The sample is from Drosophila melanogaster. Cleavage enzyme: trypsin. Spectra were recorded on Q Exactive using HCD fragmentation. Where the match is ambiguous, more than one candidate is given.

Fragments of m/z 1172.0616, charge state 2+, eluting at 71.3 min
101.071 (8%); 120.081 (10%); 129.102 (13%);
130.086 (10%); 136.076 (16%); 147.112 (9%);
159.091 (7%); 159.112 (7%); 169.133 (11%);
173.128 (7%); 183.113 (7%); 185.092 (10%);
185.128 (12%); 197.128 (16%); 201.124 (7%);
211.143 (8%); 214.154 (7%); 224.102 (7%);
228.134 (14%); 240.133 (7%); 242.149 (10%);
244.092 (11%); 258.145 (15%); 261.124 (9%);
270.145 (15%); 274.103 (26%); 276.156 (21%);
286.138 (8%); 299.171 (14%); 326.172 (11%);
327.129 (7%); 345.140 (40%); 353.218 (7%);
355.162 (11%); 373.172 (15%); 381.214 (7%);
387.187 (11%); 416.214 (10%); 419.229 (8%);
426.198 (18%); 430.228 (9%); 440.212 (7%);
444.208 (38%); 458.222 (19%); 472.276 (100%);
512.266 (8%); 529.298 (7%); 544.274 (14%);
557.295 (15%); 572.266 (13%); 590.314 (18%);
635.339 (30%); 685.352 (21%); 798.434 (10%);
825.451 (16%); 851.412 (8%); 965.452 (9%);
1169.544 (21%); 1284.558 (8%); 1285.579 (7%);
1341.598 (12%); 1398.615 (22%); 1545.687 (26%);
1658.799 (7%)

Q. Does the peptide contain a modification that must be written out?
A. Yes. Modification list: deamidation on N12.

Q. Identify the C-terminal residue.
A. Residue: lysine (K).

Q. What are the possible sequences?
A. IASDAVQIFGGN[Deamidated]GFNSEYPVEK (confident, 98%)

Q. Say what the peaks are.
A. 472.276 is y4, 345.140 is int. ASDA, 635.339 is y5, 1545.687 is y14, 274.103 is int. ASD, 1398.615 is y13, 685.352 is b7, 276.156 is y2, 1169.544 is y10, 458.222 is b5, 197.128 is int. PV, 136.076 is imm(Y), 258.145 is y2-H2O, 557.295 is b6, 373.172 is int. SDAV, 228.134 is int. VQ, 299.171 is int. AVQ, 129.102 is y1-H2O, 1341.598 is y12, 185.128 is b2, 169.133 is int. PV-CO, 326.172 is int. PVE, 387.187 is b4, 242.149 is int. QI, 130.086 is y1-NH3, 798.434 is b8, 120.081 is imm(F), 965.452 is y8, 261.124 is int. YP, 147.112 is y1, 430.228 is a5, 101.071 is imm(Q), 286.138 is int. DAV, 1284.558 is y11, 851.412 is y7, 214.154 is int. QI-CO, 440.212 is b5-H2O, 529.298 is a6

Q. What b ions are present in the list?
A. b2, b4, b5, b6, b7 and b8.

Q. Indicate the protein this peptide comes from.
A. Medium-chain specific acyl-CoA dehydrogenase, mitochondrial (Mcad, Q9VSA3), residues 364 to 385.